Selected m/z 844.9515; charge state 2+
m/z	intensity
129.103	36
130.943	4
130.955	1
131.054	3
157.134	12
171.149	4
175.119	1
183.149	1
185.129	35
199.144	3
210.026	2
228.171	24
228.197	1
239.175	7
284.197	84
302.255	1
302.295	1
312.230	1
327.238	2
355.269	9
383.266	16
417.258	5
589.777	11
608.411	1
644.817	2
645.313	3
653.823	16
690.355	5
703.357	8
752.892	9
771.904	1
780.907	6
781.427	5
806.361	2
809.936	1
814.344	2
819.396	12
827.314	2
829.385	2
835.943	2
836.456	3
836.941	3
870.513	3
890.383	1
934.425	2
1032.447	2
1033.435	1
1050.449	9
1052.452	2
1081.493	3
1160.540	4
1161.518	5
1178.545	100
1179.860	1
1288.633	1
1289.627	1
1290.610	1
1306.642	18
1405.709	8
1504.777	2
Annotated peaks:
y3+	417.26
y6+	690.36
y7+	819.40
y8+	934.43
y9+	1081.49
y10+	1178.55
y10++	589.78
y11+	1306.64
y11++	653.82
y12+	1405.71
y12++	703.36
y13+	1504.78
y13++	752.89
b2+	185.13
b3+	284.20
b4+	383.27
b6+	608.41
b8+	870.51
b14++	771.90
y1-H2O+	129.10
y10-H2O+	1160.54
y10-NH3+	1161.52
y11-H2O+	1288.63
y11-H2O++	644.82
y11-NH3++	645.31
a2+	157.13
a4+	355.27
prec-H2O++	835.94
int(VV-CO)	171.15
int(VV)	199.14
int(VK)	228.17
int(IVV)	312.23
int(VVK)	327.24
y11-H2O+ isotope	1289.63
Assignment: AIVVKPFDEGSENRK, very high, 99%
Elemental formula: C74H121N21O24 | Theoretical neutral mass: 1687.8893 Da | Matched intensity: 87% | Bonds covered: 10 of 14 | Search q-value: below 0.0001 | Protein: 60S ribosomal protein L27 (Esi_0016_0132, D7FLL5) | Organism: Ectocarpus siliculosus | Residues the ladder does not order: A1-I2, G10-E12, N13-R14

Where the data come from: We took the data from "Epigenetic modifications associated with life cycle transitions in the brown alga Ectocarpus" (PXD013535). Sample origin: Ectocarpus siliculosus. The study surveys histone post-translational modifications in the brown alga Ectocarpus by mass spectrometry of gel-purified histones. It combines this census with ChIP-seq and RNA-seq of sporophyte and gametophyte generations to relate histone marks to generation-biased gene expression. The deposited runs are identification runs. The sample: strain: Ec32; material: histones from isolated nuclei; extract: acid-extracted histones, SDS-PAGE gel band, protease digest. Enzyme: trypsin. Mass spectrometer: Q Exactive HF-X. Fragmentation method: HCD.